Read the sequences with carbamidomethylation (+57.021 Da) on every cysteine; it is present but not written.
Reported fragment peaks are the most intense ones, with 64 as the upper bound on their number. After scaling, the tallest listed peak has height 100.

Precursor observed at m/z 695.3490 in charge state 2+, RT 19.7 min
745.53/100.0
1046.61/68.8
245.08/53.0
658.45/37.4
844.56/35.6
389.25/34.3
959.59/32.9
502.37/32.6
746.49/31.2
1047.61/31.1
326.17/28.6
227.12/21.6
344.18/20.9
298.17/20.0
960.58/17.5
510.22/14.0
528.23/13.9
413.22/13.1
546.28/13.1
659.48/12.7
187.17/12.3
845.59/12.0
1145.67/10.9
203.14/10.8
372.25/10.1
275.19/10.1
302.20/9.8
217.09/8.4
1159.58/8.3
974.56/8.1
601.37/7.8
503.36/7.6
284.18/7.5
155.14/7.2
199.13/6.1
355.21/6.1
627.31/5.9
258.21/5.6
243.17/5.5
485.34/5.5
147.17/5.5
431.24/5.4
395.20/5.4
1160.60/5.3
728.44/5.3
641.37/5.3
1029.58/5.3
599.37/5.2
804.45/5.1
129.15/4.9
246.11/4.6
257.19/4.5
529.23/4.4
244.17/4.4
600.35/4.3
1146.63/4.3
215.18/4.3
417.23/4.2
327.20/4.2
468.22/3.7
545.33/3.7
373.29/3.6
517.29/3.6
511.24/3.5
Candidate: EDVSDVSGVLNQK
Certainty: 99%
PTMs: none
Elemental formula: C57H96N16O24
Calculated mass: 1388.6783 Da
Precursor mass error: +3.7 ppm
Share of listed intensity explained: 80%
Backbone bonds with an ion: 11 of 12
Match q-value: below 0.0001
Observed mass: 1388.683 Da
Order taken from the database: E1-D2
Fragment assignments: 129.15 [y1-H2O], 147.17 [y1], 217.09 [a2], 227.12 [b2-H2O], 245.08 [b2], 257.19 [y2-H2O], 258.21 [y2-NH3], 275.19 [y2], 326.17 [b3-H2O], 344.18 [b3], 372.25 [y3-NH3], 389.25 [y3], 413.22 [b4-H2O], 431.24 [b4], 485.34 [y4-NH3], 502.37 [y4], 503.36 [y4 isotope], 528.23 [b5-H2O], 546.28 [b5], 601.37 [y5], 627.31 [b6-H2O], 641.37 [y6-NH3], 658.45 [y6], 659.48 [y6 isotope], 728.44 [y7-NH3], 745.53 [y7], 746.49 [y7 isotope], 844.56 [y8], 845.59 [y8 isotope], 959.59 [y9], 960.58 [y9 isotope], 1029.58 [y10-NH3], 1046.61 [y10], 1047.61 [y10 isotope], 1145.67 [y11], 1146.63 [y11 isotope]

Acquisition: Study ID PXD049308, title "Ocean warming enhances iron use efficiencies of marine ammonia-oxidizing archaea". The sample was taken from Nitrosopumilus maritimus SCM1. Conditions of this sample: strain: SCM1; material: whole cells; medium: trace metal clean medium with 1 mM ammonia. The proteins had been digested by trypsin. Tandem mass spectra were obtained on Orbitrap Fusion. Fragment m/z values are accurate only to about 0.5.